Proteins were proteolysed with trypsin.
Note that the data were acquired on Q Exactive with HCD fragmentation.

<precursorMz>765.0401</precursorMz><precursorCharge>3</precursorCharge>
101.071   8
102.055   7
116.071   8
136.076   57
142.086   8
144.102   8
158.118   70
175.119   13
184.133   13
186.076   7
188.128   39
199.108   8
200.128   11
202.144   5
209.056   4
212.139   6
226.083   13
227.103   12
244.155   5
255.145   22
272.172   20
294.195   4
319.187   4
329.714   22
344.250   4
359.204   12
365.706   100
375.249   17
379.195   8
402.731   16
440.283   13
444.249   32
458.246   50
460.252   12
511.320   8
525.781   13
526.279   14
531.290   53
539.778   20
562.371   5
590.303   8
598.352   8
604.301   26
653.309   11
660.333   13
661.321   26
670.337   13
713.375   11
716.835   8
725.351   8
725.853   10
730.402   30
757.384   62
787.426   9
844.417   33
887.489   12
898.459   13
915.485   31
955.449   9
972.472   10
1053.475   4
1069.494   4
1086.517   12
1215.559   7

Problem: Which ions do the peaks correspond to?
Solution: 175.119 y1, 272.172 y2, 359.204 y3, 460.252 y4, 531.290 y5, 660.333 y6, 757.384 y7, 379.195 y7²⁺, 844.417 y8, 972.472 y9, 1086.517 y10, 1215.559 y11, 730.402 b5, 365.706 b5²⁺, 787.426 b6, 915.485 b7, 458.246 b7²⁺, 539.778 b8²⁺, 604.301 b9²⁺, 661.321 b10²⁺, 725.351 b11²⁺, 255.145 y2-NH3, 955.449 y9-NH3, 1069.494 y10-NH3, 440.283 b2-NH3, 511.320 b3-NH3, 598.352 b4-NH3, 713.375 b5-NH3, 898.459 b7-NH3, 716.835 b11-NH3²⁺, 887.489 a7, 199.108 PE-CO internal, 227.103 PE internal, 101.071 immonium Q, 102.055 immonium E, 136.076 immonium Y, 725.853 b11²⁺ iso1

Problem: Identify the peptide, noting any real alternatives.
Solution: [TMT6plex]-RAASDGQYENQSPEATSPR
Estimated confidence: 0.99

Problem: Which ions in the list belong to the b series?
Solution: b5, b6, b7, b8, b9, b10 and b11.

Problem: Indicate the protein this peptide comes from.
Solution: Tensin-1 (Tns1, E9Q0S6), residues 1051 to 1069.

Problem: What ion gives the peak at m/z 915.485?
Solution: The ion b7 accounts for m/z 915.485: the first 7 residues (RAASDGQ), charge 1+.